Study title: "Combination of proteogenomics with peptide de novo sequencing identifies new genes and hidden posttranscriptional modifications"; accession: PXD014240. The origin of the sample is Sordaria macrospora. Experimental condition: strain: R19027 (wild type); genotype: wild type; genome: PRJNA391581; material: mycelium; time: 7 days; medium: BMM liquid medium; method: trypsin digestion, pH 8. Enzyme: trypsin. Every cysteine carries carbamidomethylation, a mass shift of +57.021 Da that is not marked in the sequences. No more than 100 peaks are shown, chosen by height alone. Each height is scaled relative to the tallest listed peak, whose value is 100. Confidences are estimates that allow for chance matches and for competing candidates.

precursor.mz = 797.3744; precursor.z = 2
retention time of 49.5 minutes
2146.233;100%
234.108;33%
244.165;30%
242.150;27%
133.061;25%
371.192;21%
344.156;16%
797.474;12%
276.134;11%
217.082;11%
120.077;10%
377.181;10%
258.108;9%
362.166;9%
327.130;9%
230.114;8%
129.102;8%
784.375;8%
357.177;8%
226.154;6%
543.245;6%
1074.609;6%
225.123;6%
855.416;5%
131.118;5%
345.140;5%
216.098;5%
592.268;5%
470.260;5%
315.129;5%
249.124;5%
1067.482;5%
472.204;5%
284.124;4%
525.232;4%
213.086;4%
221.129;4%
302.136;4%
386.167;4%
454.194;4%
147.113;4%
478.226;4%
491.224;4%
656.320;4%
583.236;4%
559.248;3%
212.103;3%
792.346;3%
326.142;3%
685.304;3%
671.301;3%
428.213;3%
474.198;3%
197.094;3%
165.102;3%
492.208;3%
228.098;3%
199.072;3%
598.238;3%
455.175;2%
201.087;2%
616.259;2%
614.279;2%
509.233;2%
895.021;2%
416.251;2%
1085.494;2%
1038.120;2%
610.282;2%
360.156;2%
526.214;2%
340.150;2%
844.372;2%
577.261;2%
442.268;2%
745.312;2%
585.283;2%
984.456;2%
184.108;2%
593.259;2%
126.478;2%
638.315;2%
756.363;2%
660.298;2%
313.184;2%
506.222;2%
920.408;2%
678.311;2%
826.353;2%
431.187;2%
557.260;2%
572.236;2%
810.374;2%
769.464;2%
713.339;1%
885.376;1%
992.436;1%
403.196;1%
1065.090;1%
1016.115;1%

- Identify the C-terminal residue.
  N = asparagine.

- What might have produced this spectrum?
  IQEVDAGAAETFQTN (very high, 99%)

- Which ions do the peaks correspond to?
  234.108 (y(2)), 242.150 (b(2)), 133.061 (y(1)), 371.192 (b(3)), 344.156 (y(3)-H2O), 217.082 (y(2)-NH3), 377.181 (internal TFQ), 362.166 (y(3)), 784.375 (b(8)), 357.177 (internal QEV), 225.123 (b(2)-NH3), 855.416 (b(9)), 345.140 (y(3)-NH3), 216.098 (y(2)-H2O), 592.268 (y(5)-H2O), 470.260 (b(4)), 315.129 (internal DAGA), 1067.482 (b(11)-H2O), 472.204 (internal QEVD), 284.124 (internal AET-H2O), 302.136 (internal AET), 478.226 (internal TFQT), 491.224 (y(4)-H2O), 656.320 (b(6)), 792.346 (y(7)-H2O), 492.208 (y(4)-NH3), 509.233 (y(4)), 1085.494 (b(11)), 610.282 (y(5)), 442.268 (a(4)), 585.283 (b(5)), 984.456 (b(10)), 593.259 (y(5)-NH3), 638.315 (b(6)-H2O), 506.222 (internal ETFQ), 920.408 (y(9)-H2O), 810.374 (y(7)), 713.339 (b(7)), 992.436 (y(10)-NH3)

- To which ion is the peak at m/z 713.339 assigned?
  The peak at m/z 713.339 is the ion b(7), which here means the first 7 residues (IQEVDAG), charge 1+.

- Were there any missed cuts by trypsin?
  It has none.

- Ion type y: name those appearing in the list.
  y1, y2, y3, y4, y5 and y7.